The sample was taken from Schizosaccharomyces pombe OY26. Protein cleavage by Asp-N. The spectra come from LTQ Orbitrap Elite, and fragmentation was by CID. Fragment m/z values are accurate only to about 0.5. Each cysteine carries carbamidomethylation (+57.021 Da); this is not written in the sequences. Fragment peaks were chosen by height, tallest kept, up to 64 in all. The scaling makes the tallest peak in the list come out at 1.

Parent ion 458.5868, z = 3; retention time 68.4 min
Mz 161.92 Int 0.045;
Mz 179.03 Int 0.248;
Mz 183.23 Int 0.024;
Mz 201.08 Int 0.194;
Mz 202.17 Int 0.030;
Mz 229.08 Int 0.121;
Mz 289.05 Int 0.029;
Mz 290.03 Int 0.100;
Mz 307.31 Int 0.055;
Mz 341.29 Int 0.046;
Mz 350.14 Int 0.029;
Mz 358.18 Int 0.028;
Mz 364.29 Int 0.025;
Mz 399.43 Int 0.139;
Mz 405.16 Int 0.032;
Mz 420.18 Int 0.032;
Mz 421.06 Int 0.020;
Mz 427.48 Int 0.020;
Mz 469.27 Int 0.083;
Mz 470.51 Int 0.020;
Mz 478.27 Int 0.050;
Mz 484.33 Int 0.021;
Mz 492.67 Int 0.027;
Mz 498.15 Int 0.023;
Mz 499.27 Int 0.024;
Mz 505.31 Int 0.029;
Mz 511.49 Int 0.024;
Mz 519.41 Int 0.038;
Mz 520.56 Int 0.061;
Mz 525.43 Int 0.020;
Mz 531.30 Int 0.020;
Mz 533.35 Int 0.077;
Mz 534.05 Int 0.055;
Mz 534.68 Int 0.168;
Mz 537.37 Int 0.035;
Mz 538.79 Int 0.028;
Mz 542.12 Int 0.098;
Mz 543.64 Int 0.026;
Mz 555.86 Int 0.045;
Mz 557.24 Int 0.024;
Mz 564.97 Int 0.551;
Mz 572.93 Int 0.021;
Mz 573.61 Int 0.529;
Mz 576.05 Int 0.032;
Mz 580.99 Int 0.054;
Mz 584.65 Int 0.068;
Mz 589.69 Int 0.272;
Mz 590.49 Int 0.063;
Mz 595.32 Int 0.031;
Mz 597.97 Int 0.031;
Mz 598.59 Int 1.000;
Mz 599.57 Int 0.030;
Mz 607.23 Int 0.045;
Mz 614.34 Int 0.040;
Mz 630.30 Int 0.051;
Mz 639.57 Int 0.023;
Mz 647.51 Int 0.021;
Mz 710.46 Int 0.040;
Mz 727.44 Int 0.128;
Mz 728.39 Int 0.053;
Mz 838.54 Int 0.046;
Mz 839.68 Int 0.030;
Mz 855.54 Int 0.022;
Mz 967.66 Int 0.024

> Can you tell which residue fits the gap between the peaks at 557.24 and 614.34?
With a residue mass of 57.02, glycine (G) matches the gap of 57.10.

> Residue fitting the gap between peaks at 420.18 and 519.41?
Gap 99.23: valine (V), residue mass 99.07.

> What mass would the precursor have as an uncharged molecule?
Neutral mass: 1372.739 Da; formula: (m/z − 1.00728) × 3.

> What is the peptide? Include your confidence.
DLEKAGIKVIQC, 0.99

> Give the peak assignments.
179.03 [y1 +C]; 420.18 [y3 +IQ]; 519.41 [y4 +V]; 573.61 [y10^2]; 229.08 [b2 +DL]; 358.18 [b3 +E]; 557.24 [b5 +KA]; 614.34 [b6 +G]; 727.44 [b7 +I]; 364.29 [b7^2]; 855.54 [b8 +K]; 534.68 [b10^2 +VI]; 598.59 [b11^2 +Q]; 399.43 [b11^3]; 290.03 [y2-NH3]; 201.08 [a2]; 728.39 [b7 isotope]

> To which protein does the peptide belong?
Probable 5-methyltetrahydropteroyltriglutamate--homocysteine methyltransferase (met26, Q9UT19), residues 598 to 609.

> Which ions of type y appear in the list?
y1, y3, y4 and y10.

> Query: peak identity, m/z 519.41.
At m/z 519.41 the ion is y4, which denotes the last 4 residues (VIQC), charge 1+.